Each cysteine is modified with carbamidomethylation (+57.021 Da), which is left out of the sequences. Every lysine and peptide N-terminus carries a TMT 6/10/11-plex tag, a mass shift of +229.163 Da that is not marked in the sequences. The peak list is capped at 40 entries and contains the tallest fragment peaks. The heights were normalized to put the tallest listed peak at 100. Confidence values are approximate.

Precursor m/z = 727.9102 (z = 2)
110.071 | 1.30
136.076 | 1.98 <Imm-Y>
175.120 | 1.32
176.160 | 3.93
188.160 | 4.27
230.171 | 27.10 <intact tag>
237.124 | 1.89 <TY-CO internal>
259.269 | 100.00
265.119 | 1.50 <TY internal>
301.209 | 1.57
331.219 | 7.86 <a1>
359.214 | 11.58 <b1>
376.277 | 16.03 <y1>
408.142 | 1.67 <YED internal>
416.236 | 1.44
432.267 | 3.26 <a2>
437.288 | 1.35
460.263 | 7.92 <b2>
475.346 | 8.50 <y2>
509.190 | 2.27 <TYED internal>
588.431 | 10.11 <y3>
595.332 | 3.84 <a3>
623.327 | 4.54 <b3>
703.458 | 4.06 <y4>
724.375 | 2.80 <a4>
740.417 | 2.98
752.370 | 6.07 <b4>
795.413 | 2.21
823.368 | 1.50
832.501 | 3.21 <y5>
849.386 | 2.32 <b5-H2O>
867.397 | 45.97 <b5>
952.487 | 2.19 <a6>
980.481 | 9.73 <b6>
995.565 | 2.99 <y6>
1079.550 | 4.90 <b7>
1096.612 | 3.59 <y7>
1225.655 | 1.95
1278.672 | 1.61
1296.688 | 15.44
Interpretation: ETYEDIVK (near certain, 99%)
PTMs: only the fixed ones
Formula: C60[13C]8H109N11[15N]2O21
Theoretical neutral mass: 1453.8070 Da
Intensity explained: 58%
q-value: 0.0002
Protein match: Diaminopimelate decarboxylase (lysA, P23630)
Position in protein: 421-428
Protein's organism: Bacillus subtilis
Measured neutral mass: 1453.806 Da
Order taken from the database: none

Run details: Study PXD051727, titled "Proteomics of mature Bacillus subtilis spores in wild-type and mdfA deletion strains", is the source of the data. Species of origin: Bacillus subtilis PY79. Recorded for this sample: strain: PY79; material: mature spores; extract: high pH reversed-phase peptide fraction; fraction: 1. Protein digestion was performed with trypsin. Spectrometer: Orbitrap Fusion.